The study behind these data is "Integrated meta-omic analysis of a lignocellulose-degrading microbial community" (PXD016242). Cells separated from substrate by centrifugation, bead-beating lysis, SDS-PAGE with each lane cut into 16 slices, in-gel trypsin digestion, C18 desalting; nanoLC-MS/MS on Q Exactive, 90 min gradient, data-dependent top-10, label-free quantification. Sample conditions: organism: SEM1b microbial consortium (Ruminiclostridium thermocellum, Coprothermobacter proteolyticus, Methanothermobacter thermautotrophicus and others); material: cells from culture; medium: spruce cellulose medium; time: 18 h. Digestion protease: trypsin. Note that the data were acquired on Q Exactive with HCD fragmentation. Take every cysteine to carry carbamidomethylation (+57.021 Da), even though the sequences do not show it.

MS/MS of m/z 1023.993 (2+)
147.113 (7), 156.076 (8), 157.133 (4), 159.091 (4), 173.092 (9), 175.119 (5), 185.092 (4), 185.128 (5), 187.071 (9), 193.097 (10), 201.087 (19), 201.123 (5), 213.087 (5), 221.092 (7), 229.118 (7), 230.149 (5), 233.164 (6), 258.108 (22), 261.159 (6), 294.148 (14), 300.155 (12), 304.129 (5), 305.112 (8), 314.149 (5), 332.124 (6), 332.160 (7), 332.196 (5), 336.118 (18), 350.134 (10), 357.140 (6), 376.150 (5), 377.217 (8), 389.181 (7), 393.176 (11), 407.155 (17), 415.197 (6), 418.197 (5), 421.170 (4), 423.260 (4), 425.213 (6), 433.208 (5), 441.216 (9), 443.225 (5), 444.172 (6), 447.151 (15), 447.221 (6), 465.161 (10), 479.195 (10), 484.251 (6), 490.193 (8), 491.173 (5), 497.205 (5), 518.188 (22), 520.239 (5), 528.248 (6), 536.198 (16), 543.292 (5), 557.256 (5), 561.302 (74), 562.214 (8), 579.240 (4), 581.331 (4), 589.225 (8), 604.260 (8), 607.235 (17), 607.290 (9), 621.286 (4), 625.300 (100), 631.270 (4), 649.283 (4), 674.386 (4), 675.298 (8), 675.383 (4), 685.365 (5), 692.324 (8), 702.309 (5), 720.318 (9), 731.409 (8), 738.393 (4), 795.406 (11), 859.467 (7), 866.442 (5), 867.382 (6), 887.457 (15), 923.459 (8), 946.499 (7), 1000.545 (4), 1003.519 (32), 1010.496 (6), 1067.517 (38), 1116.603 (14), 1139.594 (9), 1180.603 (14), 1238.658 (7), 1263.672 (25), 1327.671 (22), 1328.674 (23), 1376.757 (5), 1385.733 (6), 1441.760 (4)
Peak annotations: 147.11 y1, 173.09 a2, 201.09 b2, 230.15 y2-CH4SO, 258.11 b3, 294.15 y2, 300.16 int. DAI, 314.15 int. PSF-H2O, 332.12 int. EGY-H2O, 332.16 int. PSF, 332.20 int. AIF, 336.12 int. GYD, 350.13 int. EGY, 377.22 y3-CH4SO, 393.18 a4, 407.16 int. GYDA, 421.17 b4, 441.22 y3, 447.22 int. DAIF, 465.16 int. EGYD, 479.20 int. PSFM(ox), 518.19 b5-H2O, 528.25 y4, 536.20 b5, 561.30 y5-CH4SO, 579.24 a6, 589.23 b6-H2O, 607.24 b6, 607.29 y5-H2O, 625.30 y5, 674.39 y6-CH4SO, 692.32 a7, 702.31 b7-H2O, 720.32 b7, 731.41 y7-CH4SO, 795.41 y7, 859.47 y9-CH4SO, 866.44 y8, 867.38 b8, 923.46 y9, 946.50 y10-CH4SO, 1003.52 y11-CH4SO, 1010.50 y10, 1067.52 y11, 1116.60 y12-CH4SO, 1180.60 y12, 1263.67 y13-CH4SO, 1327.67 y13, 1328.67 y13 M+1, 1376.76 y14-CH4SO
Matches:
- AEGYDAIFIGSGAGLPSFM(ox)K - 0.99
Mods: oxidation on M19; Monoisotopic mass: 2045.9768 Da; Intensity explained: 70%; Bond coverage: 17 of 19; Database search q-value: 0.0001; Source protein: Glutamate synthase (NADPH), homotetrameric (Cthe_0372, A3DCD1); Position in protein: 224-243; Protein's organism: Acetivibrio thermocellus; Order not shown by the fragments: A1-E2, G14-L15